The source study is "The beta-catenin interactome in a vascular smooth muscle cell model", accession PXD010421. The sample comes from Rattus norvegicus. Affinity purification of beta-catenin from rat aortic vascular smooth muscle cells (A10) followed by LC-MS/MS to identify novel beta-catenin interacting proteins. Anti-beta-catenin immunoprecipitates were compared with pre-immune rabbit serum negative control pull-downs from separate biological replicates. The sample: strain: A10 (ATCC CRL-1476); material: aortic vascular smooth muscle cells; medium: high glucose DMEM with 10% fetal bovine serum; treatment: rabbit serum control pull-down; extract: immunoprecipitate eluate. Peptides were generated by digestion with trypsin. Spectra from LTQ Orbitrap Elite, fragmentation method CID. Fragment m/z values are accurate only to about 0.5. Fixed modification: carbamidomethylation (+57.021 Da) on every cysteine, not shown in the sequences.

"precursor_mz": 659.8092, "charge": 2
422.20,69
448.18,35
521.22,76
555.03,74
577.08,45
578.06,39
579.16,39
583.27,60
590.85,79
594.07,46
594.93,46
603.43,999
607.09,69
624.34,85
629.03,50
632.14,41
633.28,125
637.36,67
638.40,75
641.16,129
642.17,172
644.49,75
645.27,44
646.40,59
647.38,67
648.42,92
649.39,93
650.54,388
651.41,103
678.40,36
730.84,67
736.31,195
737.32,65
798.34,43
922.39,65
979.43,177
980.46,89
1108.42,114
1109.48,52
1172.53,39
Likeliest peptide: LPEGWSQVCDK
P(correct): 0.99
PTMs: only the fixed ones | Elemental formula: C57H87N15O19S | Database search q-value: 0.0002 | Organism: Rattus norvegicus
What each peak is:
ion	m/z
y3	422.20
y4	521.22
b5	583.27
y10++	603.43
y5	649.39
precursor-H2O++	650.54
y6	736.31
y6 M+1	737.32
b7	798.34
y7	922.39
y8	979.43
y8 M+1	980.46
y9	1108.42
y9 M+1	1109.48
b10	1172.53